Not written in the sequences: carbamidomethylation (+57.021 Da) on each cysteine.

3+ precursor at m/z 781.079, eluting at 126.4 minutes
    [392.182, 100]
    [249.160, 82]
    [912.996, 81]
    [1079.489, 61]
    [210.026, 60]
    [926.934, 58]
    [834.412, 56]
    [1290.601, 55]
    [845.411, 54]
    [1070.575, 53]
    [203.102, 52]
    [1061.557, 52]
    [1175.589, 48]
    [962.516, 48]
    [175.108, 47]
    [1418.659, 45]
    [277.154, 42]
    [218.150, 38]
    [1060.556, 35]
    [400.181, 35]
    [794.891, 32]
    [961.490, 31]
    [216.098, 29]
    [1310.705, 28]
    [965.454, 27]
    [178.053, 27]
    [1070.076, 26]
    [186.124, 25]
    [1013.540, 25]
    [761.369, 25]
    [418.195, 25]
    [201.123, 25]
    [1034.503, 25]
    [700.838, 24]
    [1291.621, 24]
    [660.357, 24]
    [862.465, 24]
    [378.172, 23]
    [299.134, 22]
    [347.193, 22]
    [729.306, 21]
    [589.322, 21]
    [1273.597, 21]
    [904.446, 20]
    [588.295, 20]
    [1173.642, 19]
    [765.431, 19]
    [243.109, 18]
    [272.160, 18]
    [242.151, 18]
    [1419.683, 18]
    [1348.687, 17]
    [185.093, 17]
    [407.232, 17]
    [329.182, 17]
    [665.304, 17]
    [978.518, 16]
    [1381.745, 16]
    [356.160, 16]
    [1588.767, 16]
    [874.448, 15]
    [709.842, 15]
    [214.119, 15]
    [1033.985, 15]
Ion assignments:
- a2, 175.108
- b2-H2O, 185.093
- y2-NH3, 201.123
- b2, 203.102
- y2, 218.150
- b3-H2O, 299.134
- y3-H2O, 329.182
- y3, 347.193
- b4-H2O, 400.181
- b4, 418.195
- y5, 589.322
- y7, 761.369
- y16²⁺, 862.465
- y8, 874.448
- y17²⁺, 912.996
- y9, 961.490
- y18²⁺, 962.516
- b10-H2O, 1013.540
- y10, 1060.556
- y20-NH3²⁺, 1061.557
- y20²⁺, 1070.076
- y20²⁺ iso1, 1070.575
- y11, 1173.642
- y12, 1310.705
- y13, 1381.745
Suggested sequence: TTNTVTLQTAHIVSLGDIEEAK
Confidence: confident
Alternatives: none
Mods: none | Calculated mass: 2340.2173 Da | Intensity explained: 39% | Cleavages seen: 14 of 21 | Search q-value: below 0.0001 | From protein: L-threonine dehydratase catabolic TdcB (tdcB, Q99U50) | Organism: Staphylococcus aureus

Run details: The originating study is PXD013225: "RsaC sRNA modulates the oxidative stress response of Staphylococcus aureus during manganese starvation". Organism: Staphylococcus aureus. Conditions of this sample: material: cytoplasmic proteins; method: label-free nanoLC-MS/MS. Proteolysis: trypsin.